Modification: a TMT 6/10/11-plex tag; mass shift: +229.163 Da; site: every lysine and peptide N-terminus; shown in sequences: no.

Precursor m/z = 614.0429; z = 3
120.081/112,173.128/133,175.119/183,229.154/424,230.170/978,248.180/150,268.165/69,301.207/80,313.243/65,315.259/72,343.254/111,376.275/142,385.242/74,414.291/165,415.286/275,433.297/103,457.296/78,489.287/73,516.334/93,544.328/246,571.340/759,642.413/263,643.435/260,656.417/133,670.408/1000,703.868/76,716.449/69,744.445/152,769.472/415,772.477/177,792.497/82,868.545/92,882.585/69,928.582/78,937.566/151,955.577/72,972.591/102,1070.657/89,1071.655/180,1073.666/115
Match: LGGNVVVSLEGKPL [high, 99%]
Formula: C78[13C]8H148N18[15N]2O23; Monoisotopic mass: 1839.1235 Da; Error: -9.0 ppm; Matched intensity: 72%; Residues the ladder does not order: G11-K12, P13-L14
Fragment ions: 229.154 y2; 230.170 tag ion; 315.259 a1; 343.254 b1; 385.242 VVVS internal; 415.286 GK internal; 457.296 b3; 544.328 EGK internal; 571.340 b4; 642.413 a5; 643.435 y4; 670.408 b5; 769.472 b6; 772.477 y5; 868.545 b7; 937.566 b8-18; 955.577 b8; 972.591 y7; 1071.655 y8

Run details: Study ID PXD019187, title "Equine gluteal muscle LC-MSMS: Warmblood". This sample is of Equus caballus origin. Experimental condition: strain: Warmblood; material: gluteus medius muscle; mixed groups: myofibrillar myopathy and control horses in one TMT10 set; extract: RIPA buffer protein extract, tryptic peptides. The peptides come from proteins digested with trypsin. The measurements were made on Q Exactive HF.